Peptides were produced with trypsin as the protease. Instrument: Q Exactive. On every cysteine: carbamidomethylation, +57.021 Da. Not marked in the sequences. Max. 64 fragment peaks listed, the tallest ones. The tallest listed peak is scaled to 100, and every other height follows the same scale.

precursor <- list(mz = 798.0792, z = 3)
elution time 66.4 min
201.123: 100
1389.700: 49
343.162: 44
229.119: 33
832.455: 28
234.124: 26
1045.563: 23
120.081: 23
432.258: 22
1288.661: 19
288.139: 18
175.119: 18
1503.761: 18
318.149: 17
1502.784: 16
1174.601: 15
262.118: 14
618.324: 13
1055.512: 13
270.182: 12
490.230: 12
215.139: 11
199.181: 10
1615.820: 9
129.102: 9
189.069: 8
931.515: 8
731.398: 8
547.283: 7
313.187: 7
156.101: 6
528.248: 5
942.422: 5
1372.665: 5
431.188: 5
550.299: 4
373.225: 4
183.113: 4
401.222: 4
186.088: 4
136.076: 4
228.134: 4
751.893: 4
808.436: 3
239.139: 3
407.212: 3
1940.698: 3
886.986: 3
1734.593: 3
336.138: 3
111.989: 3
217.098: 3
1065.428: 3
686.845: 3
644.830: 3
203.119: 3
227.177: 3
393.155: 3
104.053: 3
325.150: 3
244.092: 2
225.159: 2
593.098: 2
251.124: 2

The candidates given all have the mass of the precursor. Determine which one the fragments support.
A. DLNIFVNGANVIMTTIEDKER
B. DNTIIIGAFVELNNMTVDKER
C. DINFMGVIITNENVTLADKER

C, i.e. DINFMGVIITNENVTLADKER.

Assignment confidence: 99%
Peak labels:
a2	201.12
y12	1389.70
b3	343.16
b2	229.12
y7	832.46
NF-CO internal	234.12
y9	1045.56
imm. F	120.08
y3	432.26
y11	1288.66
MGV internal	288.14
y1	175.12
y13	1502.78
y10	1174.60
NF internal	262.12
y5	618.32
GVI internal	270.18
b4	490.23
IT internal	215.14
II-CO internal	199.18
MG internal	189.07
y8	931.52
y6	731.40
y4	547.28
y12-NH3	1372.67
MGVI internal	401.22
IN internal	228.13
y13^2+	751.89
y14^2+	808.44
FMG internal	336.14
y12-NH3^2+	686.85
y11^2+	644.83
II internal	227.18
imm. M	104.05
b3-H2O	325.15
NE internal	244.09